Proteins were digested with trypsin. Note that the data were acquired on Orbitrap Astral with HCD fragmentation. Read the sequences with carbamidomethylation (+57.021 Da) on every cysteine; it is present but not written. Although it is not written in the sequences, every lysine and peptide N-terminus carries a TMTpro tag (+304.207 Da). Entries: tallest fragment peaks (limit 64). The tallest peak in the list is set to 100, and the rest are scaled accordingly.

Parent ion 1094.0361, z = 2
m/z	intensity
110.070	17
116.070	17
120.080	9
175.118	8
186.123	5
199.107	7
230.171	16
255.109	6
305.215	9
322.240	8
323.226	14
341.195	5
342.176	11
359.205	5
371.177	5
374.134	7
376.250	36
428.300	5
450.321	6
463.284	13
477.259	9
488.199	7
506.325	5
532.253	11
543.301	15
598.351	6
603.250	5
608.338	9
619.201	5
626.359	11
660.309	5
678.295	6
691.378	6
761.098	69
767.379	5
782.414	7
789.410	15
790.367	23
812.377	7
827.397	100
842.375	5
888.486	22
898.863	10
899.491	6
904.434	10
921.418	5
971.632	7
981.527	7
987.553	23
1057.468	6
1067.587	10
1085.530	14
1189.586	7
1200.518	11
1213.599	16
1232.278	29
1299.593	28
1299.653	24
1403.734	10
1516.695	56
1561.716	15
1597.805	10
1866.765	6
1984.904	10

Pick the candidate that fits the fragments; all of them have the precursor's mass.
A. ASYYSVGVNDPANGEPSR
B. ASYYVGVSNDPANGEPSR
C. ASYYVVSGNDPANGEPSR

Answer: C, ASYYVVSGNDPANGEPSR. Matched ions (b and y): 8 for A, 10 for B and 12 for C.

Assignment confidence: high, 99%
Ions assigned: 175.118 [y1], 305.215 [intact tag], 341.195 [y3-H2O], 342.176 [y3-NH3], 359.205 [y3], 374.134 [int(SGND)], 376.250 [b1], 463.284 [b2], 598.351 [a3], 608.338 [b3-H2O], 626.359 [b3], 789.410 [b4], 827.397 [y8], 888.486 [b5], 987.553 [b6], 1085.530 [precursor-NH3++], 1200.518 [y12], 1299.593 [y13], 1561.716 [y15]